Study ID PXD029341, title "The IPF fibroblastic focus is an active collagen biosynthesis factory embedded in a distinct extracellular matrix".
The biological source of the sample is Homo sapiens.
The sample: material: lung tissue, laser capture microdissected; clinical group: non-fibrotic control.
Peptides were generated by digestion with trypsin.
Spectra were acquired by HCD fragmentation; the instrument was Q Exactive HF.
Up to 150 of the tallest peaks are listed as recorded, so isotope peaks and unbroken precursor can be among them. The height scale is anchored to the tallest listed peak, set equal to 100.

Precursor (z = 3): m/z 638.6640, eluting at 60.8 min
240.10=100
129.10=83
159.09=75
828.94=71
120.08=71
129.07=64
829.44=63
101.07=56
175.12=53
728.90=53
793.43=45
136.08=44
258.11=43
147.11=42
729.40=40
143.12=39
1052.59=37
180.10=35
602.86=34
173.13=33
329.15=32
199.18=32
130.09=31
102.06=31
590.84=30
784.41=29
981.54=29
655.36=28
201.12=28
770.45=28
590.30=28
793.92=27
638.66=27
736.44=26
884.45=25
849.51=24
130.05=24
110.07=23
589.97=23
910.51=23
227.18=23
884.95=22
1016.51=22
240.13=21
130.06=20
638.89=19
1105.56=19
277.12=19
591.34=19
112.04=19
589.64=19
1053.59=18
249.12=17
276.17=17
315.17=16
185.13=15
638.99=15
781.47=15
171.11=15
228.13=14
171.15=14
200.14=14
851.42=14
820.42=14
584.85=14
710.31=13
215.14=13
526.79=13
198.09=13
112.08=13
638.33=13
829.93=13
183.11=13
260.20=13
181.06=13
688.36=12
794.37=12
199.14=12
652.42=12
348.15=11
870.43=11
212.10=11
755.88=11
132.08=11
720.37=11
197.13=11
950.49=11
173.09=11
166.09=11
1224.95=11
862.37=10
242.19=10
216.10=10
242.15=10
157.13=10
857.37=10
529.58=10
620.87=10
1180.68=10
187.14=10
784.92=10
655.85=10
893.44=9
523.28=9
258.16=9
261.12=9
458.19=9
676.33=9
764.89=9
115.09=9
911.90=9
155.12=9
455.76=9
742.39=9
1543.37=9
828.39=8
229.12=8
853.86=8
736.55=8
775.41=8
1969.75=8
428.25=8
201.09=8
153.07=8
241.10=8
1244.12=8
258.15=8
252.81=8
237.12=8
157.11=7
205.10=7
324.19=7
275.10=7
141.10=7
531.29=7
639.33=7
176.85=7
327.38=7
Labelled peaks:
147.11 y(1) +K
260.20 y(2) +L
652.42 y(5) +VRH
781.47 y(6) +E
910.51 y(7) +E
455.76 y(7)²⁺
981.54 y(8) +A
1052.59 y(9) +A
526.79 y(9)²⁺
1180.68 y(10) +K
590.84 y(10)²⁺
655.36 y(11)²⁺ +E
728.90 y(12)²⁺ +F
793.43 y(13)²⁺ +E
828.94 y(14)²⁺ +A
130.05 b(1) +[+42.0106]-S
258.11 b(2) +Q
329.15 b(3) +A
458.19 b(4) +E
884.45 b(15)²⁺
129.10 y(1)-H2O
130.09 y(1)-NH3
242.19 y(2)-H2O
784.41 y(13)-H2O²⁺
820.42 y(14)-NH3²⁺
240.10 b(2)-H2O
102.06 a(1)
638.66 parent³⁺
348.15 int(AEF)
101.07 Imm-Q
110.07 Imm-H
120.08 Imm-F
241.10 b(2)-H2O iso1
591.34 y(10)²⁺ iso1
638.99 parent³⁺ iso1
639.33 parent³⁺ iso2
729.40 y(12)²⁺ iso1
784.92 y(13)-H2O²⁺ iso1
829.44 y(14)²⁺ iso1
884.95 b(15)²⁺ iso1
1053.59 y(9) iso1
Putative peptide: [+42.0106]-SQAEFEKAAEEVRHLK [very high]
PTMs: acetylation on the N-terminus | Molecular formula: C83H132N24O28 | Theoretical neutral mass: 1912.9643 Da | Mass error: +3.1 ppm | Bond coverage: 13 of 15 | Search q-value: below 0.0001 | Protein: Acyl-CoA-binding protein (DBI, P07108) | Protein positions: 2-17 | Observed mass: 1912.970 Da